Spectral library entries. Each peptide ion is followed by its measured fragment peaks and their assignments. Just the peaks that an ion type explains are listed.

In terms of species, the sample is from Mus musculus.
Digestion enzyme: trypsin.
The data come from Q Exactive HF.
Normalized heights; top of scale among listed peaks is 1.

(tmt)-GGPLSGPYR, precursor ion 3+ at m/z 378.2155
-----
- 136.076 0.07 [Y immonium]
- 155.082 0.04 [int(GP)]
- 158.093 0.04 [y1-NH3+]
- 175.119 0.14 [y1+]
- 218.121 0.04 [y3++]
- 224.103 0.01 [int(SGP-H2O)]
- 230.170 0.24 [cleaved tag]
- 233.129 0.06 [int(PY-CO)]
- 242.113 0.02 [int(SGP)]
- 259.197 0.02 [a1+]
- 261.124 0.02 [int(PY)]
- 287.192 0.09 [b1+]
- 316.218 0.19 [a2+]
- 321.156 0.03 [y2-NH3+]
- 338.182 0.07 [y2+]
- 344.213 1.00 [b2+]
- 418.209 0.06 [y3-NH3+]
- 435.235 0.07 [y3+]
- 441.266 0.03 [b3+]
- 475.230 0.03 [y4-NH3+]
- 492.257 0.08 [y4+]
- 526.355 0.09 [a4+]
- 554.350 0.03 [b4+]
- 561.278 0.01 [y5-H2O+]
- 579.289 0.12 [y5+]
-----
Assignment confidence: 0.99

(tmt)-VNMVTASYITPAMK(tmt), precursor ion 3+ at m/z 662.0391
-----
- 136.076 0.28 [Y immonium]
- 230.170 1.00 [cleaved tag]
- 329.239 0.06 [b1+]
- 376.276 0.79 [y1+]
- 443.282 0.09 [b2+]
- 507.317 0.14 [y2+]
- 546.327 0.06 [a3+]
- 574.323 0.21 [b3+]
- 578.353 0.13 [y3+]
- 673.390 0.16 [b4+]
- 675.406 0.19 [y4+]
- 756.428 0.05 [b5-H2O+]
- 774.440 0.06 [b5+]
- 845.477 0.05 [b6+]
- 914.498 0.16 [b7-H2O+]
- 932.508 0.08 [b7+]
-----
Assignment confidence: 0.99

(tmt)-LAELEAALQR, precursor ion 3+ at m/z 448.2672
-----
- 143.082 0.02 [int(AA)]
- 157.134 0.03 [int(AL-CO)]
- 158.092 0.03 [y1-NH3+]
- 175.119 0.25 [y1+]
- 185.129 0.06 [int(AL)]
- 201.087 0.03 [int(AE)]
- 215.139 0.02 [int(EL-CO)]
- 230.170 0.25 [cleaved tag]
- 242.150 0.02 [int(LQ)]
- 243.134 0.02 [int(EL)]
- 272.123 0.03 [int(EAA)]
- 286.151 0.13 [y2-NH3+]
- 303.177 0.18 [y2+]
- 315.259 0.13 [a1+]
- 343.254 0.44 [b1+]
- 386.296 0.06 [a2+]
- 399.235 0.03 [y3-NH3+]
- 414.291 0.46 [b2+]
- 416.261 0.18 [y3+]
- 470.273 0.02 [y4-NH3+]
- 487.298 0.21 [y4+]
- 515.339 0.24 [a3+]
- 543.334 1.00 [b3+]
- 558.336 0.31 [y5+]
- 628.423 0.09 [a4+]
- 656.418 0.19 [b4+]
- 669.369 0.06 [y6-H2O+]
- 687.378 0.10 [y6+]
- 785.459 0.11 [b5+]
-----
Assignment confidence: 0.99